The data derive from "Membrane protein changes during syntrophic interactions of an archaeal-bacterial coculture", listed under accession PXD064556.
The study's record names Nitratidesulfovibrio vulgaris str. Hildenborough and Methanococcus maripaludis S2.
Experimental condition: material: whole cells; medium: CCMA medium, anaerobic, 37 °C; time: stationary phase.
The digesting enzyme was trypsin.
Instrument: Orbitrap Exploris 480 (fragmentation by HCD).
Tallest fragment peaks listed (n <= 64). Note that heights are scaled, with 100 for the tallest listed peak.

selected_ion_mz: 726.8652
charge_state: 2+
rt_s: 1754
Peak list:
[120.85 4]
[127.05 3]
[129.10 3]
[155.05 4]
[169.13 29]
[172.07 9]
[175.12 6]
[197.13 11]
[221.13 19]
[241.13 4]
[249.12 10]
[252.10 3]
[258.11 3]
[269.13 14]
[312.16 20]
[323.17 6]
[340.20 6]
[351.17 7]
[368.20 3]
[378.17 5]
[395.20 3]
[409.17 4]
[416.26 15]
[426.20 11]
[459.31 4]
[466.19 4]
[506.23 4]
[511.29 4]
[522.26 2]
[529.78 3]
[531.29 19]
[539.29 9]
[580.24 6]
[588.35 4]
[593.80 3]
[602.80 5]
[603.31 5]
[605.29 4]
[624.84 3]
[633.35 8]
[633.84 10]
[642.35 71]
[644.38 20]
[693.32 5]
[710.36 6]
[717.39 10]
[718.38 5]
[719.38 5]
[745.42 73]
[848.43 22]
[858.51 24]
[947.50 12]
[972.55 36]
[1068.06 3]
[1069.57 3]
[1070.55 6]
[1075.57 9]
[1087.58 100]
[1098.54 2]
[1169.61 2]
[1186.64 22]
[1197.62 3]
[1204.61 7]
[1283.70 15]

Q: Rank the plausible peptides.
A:
* TFEQVMEEVRGK (0.99)

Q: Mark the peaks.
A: y7 (848.43), a2 (221.13), y8 (947.50), y6 (717.39), b2 (249.12), y9 (1075.57), y10 (1204.61), b3 (378.17), y10++ (602.80), y5 (588.35), y4 (459.31), b5 (605.29), b4 (506.23), y10-H2O++ (593.80), y9-NH3++ (529.78), y1-H2O (129.10)

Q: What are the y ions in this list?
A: y4, y5, y6, y7, y8, y9 and y10.

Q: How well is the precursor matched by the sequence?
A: The calculated m/z comes out at 726.8612, for an error of +5.5 ppm.

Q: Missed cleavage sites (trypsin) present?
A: 1 found, after R10.

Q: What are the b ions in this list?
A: b2, b3, b4 and b5.